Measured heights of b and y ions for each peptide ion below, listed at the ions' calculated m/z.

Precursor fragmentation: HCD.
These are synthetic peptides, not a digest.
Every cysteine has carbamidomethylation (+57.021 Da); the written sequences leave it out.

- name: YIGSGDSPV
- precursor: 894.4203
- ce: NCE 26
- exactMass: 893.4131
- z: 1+
         m/z    intensity   annotation
     777.341           98           b8
     731.357          106           y8
     680.289          873           b7
     618.273          850           y7
     593.257          378           b6
     561.251          191           y6
     478.230           57           b5
     474.219           62           y5
     421.208           95           b4
     334.176           86           b3
     302.171          263           y3
     277.155          159           b2
     215.139          999           y2

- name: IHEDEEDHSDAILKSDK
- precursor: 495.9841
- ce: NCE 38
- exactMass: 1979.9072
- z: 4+
         m/z    intensity   annotation
    1278.487           66          b11
     976.531           87           y9
     868.332           83           b7
     774.472          103           y7
     703.435          114           y6
     639.747          248        b11++
     623.282           82       y16+++
     604.229          376        b10++
     590.351          500           y5
     557.299          137        y10++
     477.267          552           y4
     380.193          135           b3
     349.172          999           y3
     295.679           88         y5++
     262.140          224           y2
     251.150          693           b2
     147.113          923           y1

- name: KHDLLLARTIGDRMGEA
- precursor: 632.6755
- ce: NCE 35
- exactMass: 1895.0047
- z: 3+
         m/z    intensity   annotation
     949.441           52           y9
     884.462          441        y16++
     848.393           34           y8
     815.933          999        y15++
     758.419          517        y14++
     735.309           71           y7
     701.877          172        y13++
     678.288           11           y6
     667.383            7        b12++
     645.335          107        y12++
     607.356           16           b5
     588.793           64        y11++
     563.261          162           y5
     553.275           22        y10++
     494.272           14           b4
     474.293           11         b8++
     407.159           11           y4
     381.188           46           b3
     276.119            9           y3
     266.161          134           b2
     219.098            5           y2

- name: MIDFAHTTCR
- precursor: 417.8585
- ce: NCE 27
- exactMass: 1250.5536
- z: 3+
         m/z    intensity   annotation
    1007.436           29           y8
     892.409           46           y7
     745.341          185           y6
     674.304          339           y5
     560.764          541         y9++
     539.228           23         b9++
     504.222          999         y8++
     446.708          302         y7++
     436.197          141           y3
     373.174          232         y6++
     360.159           12           b3
     337.656          397         y5++
     335.150           32           y2
     245.132           73           b2
     175.119           44           y1

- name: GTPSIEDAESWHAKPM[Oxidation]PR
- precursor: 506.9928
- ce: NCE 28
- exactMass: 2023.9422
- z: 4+
         m/z    intensity   annotation
     885.417          247        y15++
     841.901          236        y14++
     785.359          999        y13++
     720.838          685        y12++
     715.392          142           y6
     663.325          253        y11++
     644.355           37           y5
     627.806          239        y10++
     622.965          818       y16+++
     590.614          106       y15+++
     563.285          387         y9++
     561.603          168       y14+++
     519.769          186         y8++
     516.260          177           y4
     480.894           67       y12+++
     442.552          107       y11+++
     426.729          290         y7++
     419.207           23           y3
     375.859          111        y9+++
     358.200           46         y6++
     346.848           39        y8+++
     284.822           82        y7+++
     272.172           21           y2
     258.634           24         y4++
     175.119           98           y1
     159.076          259           b2

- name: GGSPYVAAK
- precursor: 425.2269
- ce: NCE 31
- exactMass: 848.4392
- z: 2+
         m/z    intensity   annotation
     735.404           50           y7
     648.372          603           y6
     551.319          582           y5
     388.255          552           y4
     368.205           41         y7++
     324.689          999         y6++
     289.187          480           y3
     218.150          252           y2
     202.082          177           b3
     147.113          271           y1
     115.050           82           b2

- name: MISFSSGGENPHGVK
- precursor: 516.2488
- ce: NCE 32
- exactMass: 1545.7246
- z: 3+
         m/z    intensity   annotation
    1068.507          638          y11
     981.475          420          y10
     894.443          493           y9
     837.421          282           y8
     780.400          111           y7
     708.349           92        y14++
     651.807          451        y13++
     608.291          308        y12++
     537.314          442           y5
     534.757          713        y11++
     491.241          337        y10++
     447.725          187         y9++
     440.262          211           y4
     419.214           99         y8++
     332.164          167           b3
     303.203          440           y3
     246.181          148           y2
     245.132          502           b2
     147.113          999           y1

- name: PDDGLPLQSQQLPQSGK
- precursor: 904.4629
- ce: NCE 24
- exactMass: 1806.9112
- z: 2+
         m/z    intensity   annotation
    1517.759           32          b14
    1480.812           32          y14
    1310.706          999          y12
    1292.648          258          b12
    1213.654           24          y11
    1100.569          109          y10
    1051.505           20          b10
     972.511          212           y9
     923.447           24           b9
     885.479           40           y8
     836.415           92           b8
     798.423           30        y15++
     757.420           51           y7
     740.910           21        y14++
     712.399           24        y13++
     708.356           69           b7
     655.857          300        y12++
     629.362          141           y6
     595.272           26           b6
     516.278          657           y5
     498.219          625           b5
     419.225           14           y4
     385.135          145           b4
     328.114          181           b3
     291.166           94           y3
     213.087           49           b2
     204.134           54           y2
     147.113           30           y1